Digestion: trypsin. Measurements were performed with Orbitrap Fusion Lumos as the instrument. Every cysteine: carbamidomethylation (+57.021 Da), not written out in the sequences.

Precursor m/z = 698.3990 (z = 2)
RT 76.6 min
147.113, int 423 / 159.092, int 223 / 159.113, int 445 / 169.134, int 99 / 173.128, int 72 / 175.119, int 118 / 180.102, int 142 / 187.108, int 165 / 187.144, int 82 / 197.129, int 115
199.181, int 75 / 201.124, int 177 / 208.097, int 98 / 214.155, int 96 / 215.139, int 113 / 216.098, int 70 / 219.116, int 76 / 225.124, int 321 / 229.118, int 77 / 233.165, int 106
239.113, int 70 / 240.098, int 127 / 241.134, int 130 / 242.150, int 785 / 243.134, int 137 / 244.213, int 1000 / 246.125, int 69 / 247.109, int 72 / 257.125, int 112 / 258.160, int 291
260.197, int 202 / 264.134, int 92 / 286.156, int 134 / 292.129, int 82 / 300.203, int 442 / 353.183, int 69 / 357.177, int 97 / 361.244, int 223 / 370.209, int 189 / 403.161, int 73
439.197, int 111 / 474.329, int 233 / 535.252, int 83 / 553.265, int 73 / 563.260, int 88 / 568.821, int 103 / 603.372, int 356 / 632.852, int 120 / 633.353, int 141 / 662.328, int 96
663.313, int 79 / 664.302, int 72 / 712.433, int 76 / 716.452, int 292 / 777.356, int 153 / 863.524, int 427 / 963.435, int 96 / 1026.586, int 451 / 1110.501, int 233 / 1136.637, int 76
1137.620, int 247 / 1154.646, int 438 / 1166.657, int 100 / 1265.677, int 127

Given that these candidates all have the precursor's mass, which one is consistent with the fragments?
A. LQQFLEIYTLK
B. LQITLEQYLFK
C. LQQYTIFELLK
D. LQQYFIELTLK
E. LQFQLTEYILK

D; LQQYFIELTLK.

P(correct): 0.99
Annotated peaks: 147.113 = y1, 187.144 = internal LT-CO, 197.129 = internal LT-H2O, 214.155 = a2, 215.139 = internal LT, 225.124 = b2-NH3, 242.150 = b2, 243.134 = internal IE, 257.125 = internal QQ, 260.197 = y2, 264.134 = internal QY-CO, 292.129 = internal QY, 353.183 = b3-NH3, 361.244 = y3, 370.209 = b3, 439.197 = internal QYF, 474.329 = y4, 553.265 = internal YFIE, 568.821 = y9-H2O^2, 603.372 = y5, 632.852 = y10-H2O^2, 633.353 = y10-H2O^2 isotope, 662.328 = b5-H2O, 663.313 = b5-NH3, 716.452 = y6, 863.524 = y7, 1026.586 = y8, 1136.637 = y9-H2O, 1137.620 = y9-NH3, 1154.646 = y9, 1265.677 = y10-NH3